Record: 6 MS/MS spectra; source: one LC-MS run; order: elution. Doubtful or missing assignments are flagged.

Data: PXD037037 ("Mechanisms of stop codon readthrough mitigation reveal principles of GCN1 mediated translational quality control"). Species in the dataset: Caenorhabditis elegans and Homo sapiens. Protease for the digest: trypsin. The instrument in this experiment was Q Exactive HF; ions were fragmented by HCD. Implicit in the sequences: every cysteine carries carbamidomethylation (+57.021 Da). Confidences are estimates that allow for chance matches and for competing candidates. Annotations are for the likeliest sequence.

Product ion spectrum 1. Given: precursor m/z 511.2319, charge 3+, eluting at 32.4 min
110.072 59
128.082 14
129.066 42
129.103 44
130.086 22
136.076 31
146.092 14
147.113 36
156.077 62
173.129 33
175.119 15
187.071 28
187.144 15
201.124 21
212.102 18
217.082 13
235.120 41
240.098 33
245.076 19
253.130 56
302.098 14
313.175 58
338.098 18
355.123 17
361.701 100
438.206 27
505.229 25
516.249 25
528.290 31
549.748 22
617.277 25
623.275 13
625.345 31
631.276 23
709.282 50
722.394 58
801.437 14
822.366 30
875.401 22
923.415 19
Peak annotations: [(156.08, "y1 +H"), (253.13, "y2 +P"), (875.40, "y7"), (438.21, "y7²⁺"), (516.25, "y9²⁺ +GV"), (235.12, "y2-H2O"), (240.10, "b2-NH3"), (355.12, "b3-NH3"), (549.75, "b10-H2O²⁺"), (631.28, "b11-H2O²⁺"), (505.23, "parent-H2O³⁺"), (302.10, "int(DEG)"), (110.07, "immonium H"), (136.08, "immonium Y")]
Assignment: QQDEGVSDRTYPH (good, 90%)
Calculated monoisotopic mass: 1530.6699 Da
Share of listed intensity explained: 37%
Order taken from the database: Q1-E4, G5-V6, S7-Y11

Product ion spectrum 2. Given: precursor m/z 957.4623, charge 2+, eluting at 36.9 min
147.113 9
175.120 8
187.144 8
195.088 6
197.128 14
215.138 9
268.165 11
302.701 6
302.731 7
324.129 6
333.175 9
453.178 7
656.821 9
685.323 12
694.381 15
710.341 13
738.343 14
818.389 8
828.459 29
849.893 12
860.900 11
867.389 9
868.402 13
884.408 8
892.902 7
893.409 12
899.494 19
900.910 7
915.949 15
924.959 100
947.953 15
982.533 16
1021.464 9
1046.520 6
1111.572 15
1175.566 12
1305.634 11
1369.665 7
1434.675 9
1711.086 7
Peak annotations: [(147.11, "y1 +K"), (333.18, "y3 +GE"), (828.46, "y7"), (899.49, "y8 +A"), (1046.52, "y9 +M[+15.9949]"), (1175.57, "y10 +E"), (656.82, "y11²⁺ +H"), (1369.67, "y12 +G"), (685.32, "y12²⁺"), (849.89, "y15²⁺ +AEE"), (215.14, "b2 +LT"), (738.34, "b7"), (867.39, "b8 +E"), (982.53, "y9-CH4SO"), (1111.57, "y10-CH4SO"), (197.13, "b2-H2O"), (268.17, "b3-H2O"), (1021.46, "b10-CH4SO"), (1434.68, "b13-NH3"), (187.14, "a2"), (924.96, "parent-CH4SO²⁺"), (947.95, "parent-H2O²⁺"), (195.09, "int(GH)"), (324.13, "int(EGH)")]
Assignment: LTAEEGHEM[+15.9949]APLREGEK as its M+1 isotope (firm, 99%)
Calculated monoisotopic mass: 1911.8996 Da
Share of listed intensity explained: 70%
Order taken from the database: L1-T2, A3-E5, P11-E14, G15-E16

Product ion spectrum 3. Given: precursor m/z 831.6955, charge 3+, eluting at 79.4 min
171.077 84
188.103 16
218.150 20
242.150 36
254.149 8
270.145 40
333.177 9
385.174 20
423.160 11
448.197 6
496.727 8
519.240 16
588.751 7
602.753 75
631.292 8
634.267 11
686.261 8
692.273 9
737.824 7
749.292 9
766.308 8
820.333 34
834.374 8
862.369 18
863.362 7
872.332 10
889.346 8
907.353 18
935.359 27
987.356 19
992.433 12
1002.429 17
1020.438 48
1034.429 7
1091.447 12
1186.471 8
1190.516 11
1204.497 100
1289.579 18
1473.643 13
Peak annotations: [(218.15, "y2 +AK"), (333.18, "y3 +D"), (519.24, "y5 +AD"), (634.27, "y6 +D"), (820.33, "y8 +GE"), (935.36, "y9 +D"), (1034.43, "y10 +V"), (1091.45, "y11 +G"), (1204.50, "y12 +P[+15.9949]"), (602.75, "y12²⁺"), (1473.64, "y15 +P[+15.9949]GV"), (907.35, "b10"), (1020.44, "b11 +I"), (1190.52, "b13 +P[+15.9949]G"), (1289.58, "b14 +V"), (889.35, "b10-H2O"), (1002.43, "b11-H2O"), (171.08, "int(P[+15.9949]G)"), (270.15, "int(P[+15.9949]GV)"), (385.17, "int(P[+15.9949]GVD)"), (423.16, "int(P[+15.9949]GHD)")]
Assignment: GTP[+15.9949]GHDGPDGIP[+15.9949]GVP[+15.9949]GVDGEDADDAK (tentative, 60%)

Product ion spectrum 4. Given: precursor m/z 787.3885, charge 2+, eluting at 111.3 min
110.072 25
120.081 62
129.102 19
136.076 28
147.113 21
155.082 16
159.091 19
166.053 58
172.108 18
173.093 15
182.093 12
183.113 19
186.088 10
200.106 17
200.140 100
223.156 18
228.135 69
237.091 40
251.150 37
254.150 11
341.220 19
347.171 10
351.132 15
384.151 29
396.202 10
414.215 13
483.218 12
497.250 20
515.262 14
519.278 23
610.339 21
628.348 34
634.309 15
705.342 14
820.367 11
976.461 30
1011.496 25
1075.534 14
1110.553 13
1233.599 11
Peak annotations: no assignments
Assignment: unidentified

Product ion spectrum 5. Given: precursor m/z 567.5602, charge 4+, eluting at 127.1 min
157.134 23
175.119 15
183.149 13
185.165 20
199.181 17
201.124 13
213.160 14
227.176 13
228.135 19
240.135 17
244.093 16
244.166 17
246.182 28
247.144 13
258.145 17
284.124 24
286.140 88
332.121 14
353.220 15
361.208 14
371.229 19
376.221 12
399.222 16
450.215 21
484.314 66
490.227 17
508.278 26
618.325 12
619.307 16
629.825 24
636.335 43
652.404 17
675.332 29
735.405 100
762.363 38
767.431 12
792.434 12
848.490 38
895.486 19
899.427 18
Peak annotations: [(376.22, "y3 +TQK"), (675.33, "y6 +PSD"), (762.36, "y7 +S"), (899.43, "y8 +H"), (450.22, "y8²⁺"), (629.83, "y11²⁺ +VFL"), (371.23, "b3 +KLE"), (484.31, "b4 +L"), (652.40, "b6 +PA"), (767.43, "b7 +D"), (895.49, "b8 +Q"), (258.15, "y2-NH3"), (353.22, "b3-H2O"), (284.12, "int(PAD)")]
Assignment: KLELPADQIVFLHSPSDTQK as its M+1 isotope (firm, 99%)
Calculated monoisotopic mass: 2265.2005 Da
Share of listed intensity explained: 34%
Order taken from the database: K1-E3, P5-A6, V10-L12, P15-D17, T18-K20

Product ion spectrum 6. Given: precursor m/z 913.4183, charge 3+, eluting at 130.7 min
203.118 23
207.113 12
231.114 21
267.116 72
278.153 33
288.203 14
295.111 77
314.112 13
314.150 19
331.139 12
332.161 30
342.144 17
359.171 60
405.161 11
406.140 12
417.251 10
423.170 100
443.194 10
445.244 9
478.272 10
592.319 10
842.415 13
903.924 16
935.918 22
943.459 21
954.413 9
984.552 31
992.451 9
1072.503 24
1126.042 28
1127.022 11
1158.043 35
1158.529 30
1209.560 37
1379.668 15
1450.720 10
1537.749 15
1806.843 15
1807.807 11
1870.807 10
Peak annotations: [(359.17, "y6²⁺"), (1072.50, "b9"), (1209.56, "b10 +H")]
Assignment: SRHHSSSRHHSGWEGHTGGYQGHR as its M+1 isotope (tentative, 50%)